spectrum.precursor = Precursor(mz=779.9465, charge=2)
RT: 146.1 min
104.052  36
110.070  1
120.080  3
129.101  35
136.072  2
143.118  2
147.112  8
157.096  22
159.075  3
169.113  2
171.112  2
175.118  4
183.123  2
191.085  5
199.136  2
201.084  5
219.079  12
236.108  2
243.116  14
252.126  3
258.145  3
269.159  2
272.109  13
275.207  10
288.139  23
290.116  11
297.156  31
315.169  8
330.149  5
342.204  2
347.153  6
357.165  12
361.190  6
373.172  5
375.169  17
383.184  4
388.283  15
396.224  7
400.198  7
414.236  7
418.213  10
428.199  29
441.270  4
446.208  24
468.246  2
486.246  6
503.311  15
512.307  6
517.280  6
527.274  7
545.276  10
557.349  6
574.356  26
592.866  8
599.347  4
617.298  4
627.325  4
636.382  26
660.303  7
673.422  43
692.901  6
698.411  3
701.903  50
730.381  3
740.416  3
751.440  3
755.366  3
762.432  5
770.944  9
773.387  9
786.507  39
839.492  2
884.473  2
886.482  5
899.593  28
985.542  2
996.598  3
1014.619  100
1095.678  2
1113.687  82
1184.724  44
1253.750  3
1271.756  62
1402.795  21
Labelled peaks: y1 +K at 147.112, y2 +K at 275.207, y5 +ADL at 574.356, y6 +V at 673.422, y7 +I at 786.507, y8 +L at 899.593, y9 +D at 1014.619, y10 +V at 1113.687, y10++ at 557.349, y11 +A at 1184.724, y11++ at 592.866, y12 +S at 1271.756, y12++ at 636.382, y13 +M at 1402.795, y13++ at 701.903, y14++ +V at 751.440, b2 +GV at 157.096, b3 +M at 288.139, b4 +S at 375.169, b5 +A at 446.208, b6 +V at 545.276, b7 +D at 660.303, b8 +L at 773.387, b10 +IV at 985.542, y10-H2O at 1095.678, y12-H2O at 1253.750, y13-H2O++ at 692.901, b5-H2O at 428.199, a2 at 129.101, a5 at 418.213, a6 at 517.280, precursor-H2O++ at 770.944, int(AV-CO) at 143.118, int(SA) at 159.075, int(AV) at 171.112, int(MS-CO) at 191.085, int(MS) at 219.079, int(SAV) at 258.145, int(MSA) at 290.116, int(DLI) at 342.204, int(SAVD) at 373.172, int(VDLI) at 441.270, M immonium at 104.052
Leading candidate: GVMSAVDLIVADLKK - 99%
PTMs: none; Formula: C69H123N17O21S; Monoisotopic mass: 1557.8800 Da; Precursor mass error: -1.0 ppm; Share of listed intensity explained: 78%; Bond coverage: 12 of 14; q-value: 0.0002; Residues whose order the peaks leave open: A11-L13

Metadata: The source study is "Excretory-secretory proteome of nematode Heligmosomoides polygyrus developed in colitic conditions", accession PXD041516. The sample comes from Heligmosomoides polygyrus bakeri. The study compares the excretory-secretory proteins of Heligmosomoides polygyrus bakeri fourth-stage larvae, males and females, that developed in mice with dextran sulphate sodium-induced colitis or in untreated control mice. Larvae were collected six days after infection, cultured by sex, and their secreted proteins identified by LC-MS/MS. Digestion protease: trypsin. Which instrument? LTQ Orbitrap Elite.